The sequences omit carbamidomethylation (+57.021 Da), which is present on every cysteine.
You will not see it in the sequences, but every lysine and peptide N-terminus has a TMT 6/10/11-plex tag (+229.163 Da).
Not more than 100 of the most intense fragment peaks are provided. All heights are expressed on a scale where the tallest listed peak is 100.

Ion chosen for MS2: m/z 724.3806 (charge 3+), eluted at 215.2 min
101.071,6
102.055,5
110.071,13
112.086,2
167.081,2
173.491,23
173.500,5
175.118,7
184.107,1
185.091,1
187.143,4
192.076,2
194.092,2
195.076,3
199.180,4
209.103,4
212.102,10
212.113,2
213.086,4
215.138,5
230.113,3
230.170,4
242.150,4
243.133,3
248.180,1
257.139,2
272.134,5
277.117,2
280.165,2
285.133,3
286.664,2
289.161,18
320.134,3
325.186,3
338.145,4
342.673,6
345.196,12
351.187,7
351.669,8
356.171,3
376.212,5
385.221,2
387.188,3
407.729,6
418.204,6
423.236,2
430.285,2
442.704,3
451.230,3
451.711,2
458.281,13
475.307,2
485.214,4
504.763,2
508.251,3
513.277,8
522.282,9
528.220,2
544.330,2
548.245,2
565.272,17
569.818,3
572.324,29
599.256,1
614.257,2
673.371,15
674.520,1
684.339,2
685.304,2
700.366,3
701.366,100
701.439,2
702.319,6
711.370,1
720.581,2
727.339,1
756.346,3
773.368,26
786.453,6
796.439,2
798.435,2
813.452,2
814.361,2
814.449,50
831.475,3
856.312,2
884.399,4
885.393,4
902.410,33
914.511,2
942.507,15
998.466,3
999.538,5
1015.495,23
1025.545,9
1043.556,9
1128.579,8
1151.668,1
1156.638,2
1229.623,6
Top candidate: DLNELQTLIEAHFENR (0.99)
Mods: only the fixed ones; Error: -1.0 ppm; Share of listed intensity explained: 78%; Bonds covered: 15 of 15; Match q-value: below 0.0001; Source protein: Troponin T, cardiac muscle (Tnnt2, H8WGD3); Location: 108-123; Taxon: Sus scrofa; Measured neutral mass: 2170.120 Da; Order taken from the database: none
Peak identities: 101.071 [imm. Q], 102.055 [imm. E], 110.071 [imm. H], 112.086 [imm. R-NH3], 175.118 [y1], 187.143 [int(TL-CO)], 209.103 [int(AH)], 212.102 [int(QT-H2O)], 215.138 [int(TL)], 230.113 [int(QT)], 230.170 [intact tag], 242.150 [int(LQ)], 243.133 [int(EL)], 257.139 [int(HF-CO)], 272.134 [y2-NH3], 277.117 [int(FE)], 285.133 [int(HF)], 289.161 [y2], 320.134 [int(EAH-H2O)], 338.145 [int(EAH)], 345.196 [b1], 351.669 [y5++], 356.171 [int(AHF)], 387.188 [y6++], 418.204 [y3], 430.285 [a2], 442.704 [y7-H2O++], 451.230 [int(IEAH)], 451.711 [y7++], 458.281 [b2], 485.214 [int(EAHF)], 508.251 [y8++], 528.220 [int(HFEN)], 544.330 [a3], 548.245 [y4-NH3], 565.272 [y4], 572.324 [b3], 673.371 [a4], 684.339 [b4-NH3], 685.304 [y5-NH3], 701.366 [b4], 756.346 [y6-NH3], 773.368 [y6], 786.453 [a5], 796.439 [b5-H2O], 814.449 [b5], 884.399 [y7-H2O], 902.410 [y7], 914.511 [a6], 942.507 [b6], 998.466 [y8-NH3], 1015.495 [y8], 1025.545 [b7-H2O], 1043.556 [b7], 1128.579 [y9], 1156.638 [b8], 1229.623 [y10]

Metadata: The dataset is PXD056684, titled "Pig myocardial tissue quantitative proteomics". Species sampled: Sus scrofa domesticus. The peptides come from proteins digested with trypsin. MS instrument: Orbitrap Fusion | fragmentation: HCD.